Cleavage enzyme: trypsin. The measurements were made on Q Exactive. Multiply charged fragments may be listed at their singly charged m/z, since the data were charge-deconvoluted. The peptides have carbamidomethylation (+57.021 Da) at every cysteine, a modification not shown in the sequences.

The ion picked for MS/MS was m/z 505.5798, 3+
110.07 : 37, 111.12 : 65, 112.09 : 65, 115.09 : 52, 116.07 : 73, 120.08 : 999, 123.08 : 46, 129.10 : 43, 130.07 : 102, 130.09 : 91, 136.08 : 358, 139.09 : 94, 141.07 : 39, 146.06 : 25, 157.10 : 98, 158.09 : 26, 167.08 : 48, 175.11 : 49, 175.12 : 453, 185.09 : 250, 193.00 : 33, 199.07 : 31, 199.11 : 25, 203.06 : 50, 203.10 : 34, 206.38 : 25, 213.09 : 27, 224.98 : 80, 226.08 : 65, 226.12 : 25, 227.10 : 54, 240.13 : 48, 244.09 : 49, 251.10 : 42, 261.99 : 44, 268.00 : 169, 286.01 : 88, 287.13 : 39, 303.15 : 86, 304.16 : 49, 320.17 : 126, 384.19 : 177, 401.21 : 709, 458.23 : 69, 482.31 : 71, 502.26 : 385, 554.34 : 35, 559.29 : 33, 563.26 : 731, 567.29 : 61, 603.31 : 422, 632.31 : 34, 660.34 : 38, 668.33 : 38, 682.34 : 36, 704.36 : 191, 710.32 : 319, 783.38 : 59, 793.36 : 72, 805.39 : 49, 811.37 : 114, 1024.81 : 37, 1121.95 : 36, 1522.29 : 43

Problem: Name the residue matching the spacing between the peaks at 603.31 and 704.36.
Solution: A gap of 101.05 fits threonine (T), residue mass 101.05.

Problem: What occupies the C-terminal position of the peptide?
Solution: Arginine, i.e. R.

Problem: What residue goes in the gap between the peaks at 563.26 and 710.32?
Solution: Observed 147.06, residue mass 147.07, matched to phenylalanine (F).

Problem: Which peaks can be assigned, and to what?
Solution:
mz,ion
112.09,imm(R-NH3)
120.08,imm(F)
136.08,imm(Y)
158.09,y1-NH3
175.11,int(TT-CO)
175.12,y1
185.09,int(TT-H2O)
199.11,int(TP)
203.10,int(TT)
227.10,int(PE)
244.09,int(QD)
287.13,y2-NH3
303.15,b2-NH3
304.16,y2
320.17,b2
384.19,y3-NH3
401.21,y3
502.26,y4
563.26,b4
603.31,y5
704.36,y6
710.32,b5
783.38,a6
793.36,b6-H2O
811.37,b6

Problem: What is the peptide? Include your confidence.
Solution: YRQDFTTTTPER
Probability: 0.99

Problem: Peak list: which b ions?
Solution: b2, b4, b5 and b6.